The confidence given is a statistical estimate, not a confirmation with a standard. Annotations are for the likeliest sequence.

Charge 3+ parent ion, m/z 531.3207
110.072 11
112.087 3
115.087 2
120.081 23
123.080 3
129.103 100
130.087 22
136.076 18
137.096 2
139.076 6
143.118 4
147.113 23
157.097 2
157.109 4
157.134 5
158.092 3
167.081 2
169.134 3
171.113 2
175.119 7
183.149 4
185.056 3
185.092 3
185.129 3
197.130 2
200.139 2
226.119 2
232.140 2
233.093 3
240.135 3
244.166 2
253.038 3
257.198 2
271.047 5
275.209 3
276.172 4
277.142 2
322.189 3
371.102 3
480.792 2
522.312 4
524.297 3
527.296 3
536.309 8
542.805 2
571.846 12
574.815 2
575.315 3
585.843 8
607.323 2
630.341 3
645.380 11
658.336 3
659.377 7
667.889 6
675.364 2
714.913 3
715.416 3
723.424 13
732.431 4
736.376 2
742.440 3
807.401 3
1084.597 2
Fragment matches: y1 at 147.113 | y2 at 275.209 | b9++ at 536.309 | b10++ at 585.843 | b11++ at 659.377 | b12++ at 723.424 | y1-H2O at 129.103 | y1-NH3 at 130.087 | y2-H2O at 257.198 | b6-NH3 at 742.440 | b12-NH3++ at 714.913 | imm(R-NH3) at 112.087 | imm(F) at 120.081 | b12-NH3++ iso1 at 715.416
What it could be:
* RVVTFRPSQVFKK (0.90)
Modified residues: none | Formula: C74H122N22O17 | Theoretical neutral mass: 1590.9358 Da | Error: +2.8 ppm | Cleavages seen: 4 of 12 | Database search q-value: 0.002 | Protein match: Integration host factor subunit alpha (ihfA, A0A0K2GJN3) | Species: Nitrospira moscoviensis

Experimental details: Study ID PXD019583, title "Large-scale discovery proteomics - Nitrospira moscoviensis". The specimen is from Nitrospira moscoviensis. Sample details: strain: M-1; genome: NZ_CP011801.1; material: cells; medium: NOB mineral salts medium with nitrite; setting: membrane bioreactor, steady state; extract: membrane protein fraction (DDM solubilised). Digestion was done with trypsin. The mass spectrometer used for acquisition was Q Exactive.